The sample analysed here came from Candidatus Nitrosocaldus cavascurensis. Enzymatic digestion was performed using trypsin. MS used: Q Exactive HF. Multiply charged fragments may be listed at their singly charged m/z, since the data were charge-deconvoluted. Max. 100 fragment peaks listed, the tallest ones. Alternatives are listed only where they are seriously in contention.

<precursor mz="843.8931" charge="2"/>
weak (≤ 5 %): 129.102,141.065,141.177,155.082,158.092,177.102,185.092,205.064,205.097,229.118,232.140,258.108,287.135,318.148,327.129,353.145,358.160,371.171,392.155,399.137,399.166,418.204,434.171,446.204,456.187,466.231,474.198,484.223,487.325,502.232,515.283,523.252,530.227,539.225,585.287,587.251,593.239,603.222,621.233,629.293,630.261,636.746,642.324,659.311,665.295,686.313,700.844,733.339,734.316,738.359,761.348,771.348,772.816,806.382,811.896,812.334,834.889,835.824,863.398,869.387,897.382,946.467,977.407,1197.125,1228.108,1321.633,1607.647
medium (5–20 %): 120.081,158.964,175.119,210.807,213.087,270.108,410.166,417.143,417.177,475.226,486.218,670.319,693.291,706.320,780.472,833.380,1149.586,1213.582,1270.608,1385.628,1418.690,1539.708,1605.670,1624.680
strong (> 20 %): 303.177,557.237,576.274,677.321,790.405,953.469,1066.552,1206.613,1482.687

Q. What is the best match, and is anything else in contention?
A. FGPDGM[+15.9949]LYITTGDAGR
How sure: 0.99

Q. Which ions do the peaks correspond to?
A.
120.081  imm. F
155.082  internal GP
158.092  y_1-NH3
175.119  y_1
177.102  a_2
185.092  internal PD-CO
205.064  internal GM[+15.9949]
205.097  b_2
213.087  internal PD
232.140  y_2
270.108  internal GPD
303.177  y_3
318.148  internal GM[+15.9949]L
327.129  internal GPDG
399.166  b_4-H2O
417.143  internal PDGM[+15.9949]
417.177  b_4
418.204  y_4
446.204  a_5
456.187  b_5-H2O
474.198  b_5
475.226  y_5
530.227  internal PDGM[+15.9949]L
557.237  b_6-CH4SO
576.274  y_6
593.239  a_6
603.222  b_6-H2O
621.233  b_6
659.311  y_7-H2O
670.319  b_7-CH4SO
677.321  y_7
693.291  internal PDGM[+15.9949]LY
706.320  a_7
733.339  y_14-NH3^2+
734.316  b_7
761.348  y_15-H2O^2+
790.405  y_8
811.896  precursor-CH4SO^2+
833.380  b_8-CH4SO
834.889  precursor-H2O^2+
869.387  a_8
897.382  b_8
946.467  b_9-CH4SO
953.469  y_9
1066.552  y_10
1149.586  y_11-CH4SO
1206.613  y_12-CH4SO
1213.582  y_11
1270.608  y_12
1321.633  y_13-CH4SO
1385.628  y_13
1418.690  y_14-CH4SO
1482.687  y_14
1539.708  y_15